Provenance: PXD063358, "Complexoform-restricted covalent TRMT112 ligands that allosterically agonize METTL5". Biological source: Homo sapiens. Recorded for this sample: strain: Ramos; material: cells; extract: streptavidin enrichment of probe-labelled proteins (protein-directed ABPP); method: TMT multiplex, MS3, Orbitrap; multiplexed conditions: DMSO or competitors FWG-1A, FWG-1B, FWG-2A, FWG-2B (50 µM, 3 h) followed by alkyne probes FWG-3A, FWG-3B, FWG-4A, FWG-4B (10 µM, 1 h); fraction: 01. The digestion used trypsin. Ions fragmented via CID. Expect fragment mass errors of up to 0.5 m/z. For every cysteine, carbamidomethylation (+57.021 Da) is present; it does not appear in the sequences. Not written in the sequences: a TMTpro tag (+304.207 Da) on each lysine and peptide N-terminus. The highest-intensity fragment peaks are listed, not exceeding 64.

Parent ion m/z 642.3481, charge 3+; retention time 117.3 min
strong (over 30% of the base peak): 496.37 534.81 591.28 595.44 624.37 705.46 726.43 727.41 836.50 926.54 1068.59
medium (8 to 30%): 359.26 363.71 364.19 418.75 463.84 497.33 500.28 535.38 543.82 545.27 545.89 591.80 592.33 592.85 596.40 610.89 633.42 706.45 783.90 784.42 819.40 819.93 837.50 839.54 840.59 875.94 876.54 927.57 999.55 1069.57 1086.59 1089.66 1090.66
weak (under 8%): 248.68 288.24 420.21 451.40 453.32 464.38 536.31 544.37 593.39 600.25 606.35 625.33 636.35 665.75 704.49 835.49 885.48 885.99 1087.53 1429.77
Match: ETGLMYSIMVHALR - 99%
Formula: C79[13C]7H142N20[15N]2O23S2
Mass error: -0.5 ppm
Intensity explained: 83%
Bond coverage: 11 of 13
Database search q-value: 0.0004
Source protein: DNA-dependent protein kinase catalytic subunit (PRKDC, P78527)
Organism: Homo sapiens
Order not shown by the fragments: E1-T2, G3-L4
Peak identities: 726.43 is y6, 836.50 is b5, 705.46 is b4, 496.37 is y4, 595.44 is y5, 926.54 is y8, 591.28 is b8-H2O++, 534.81 is b7-H2O++, 1068.59 is b7-H2O, 727.41 is y6 isotope, 839.54 is y7, 837.50 is b5 isotope, 783.90 is b11++, 927.57 is y8 isotope, 359.26 is y3, 545.27 is y9++, 706.45 is b4 isotope, 1089.66 is y9, 596.40 is y5 isotope, 535.38 is b2, 819.40 is b12++, 999.55 is b6, 543.82 is b7++, 875.94 is b13++, 610.89 is y10++, 1069.57 is b7-H2O isotope, 497.33 is y4 isotope, 1086.59 is b7, 840.59 is y7 isotope, 500.28 is b6++, 463.84 is y8++, 418.75 is b5++, 1090.66 is y9 isotope, 363.71 is y6++, 420.21 is y7++, 248.68 is y4++, 288.24 is y2, 665.75 is b9++, 1429.77 is b10, 600.25 is b8++, 1087.53 is b7 isotope, 636.35 is prec-H2O+++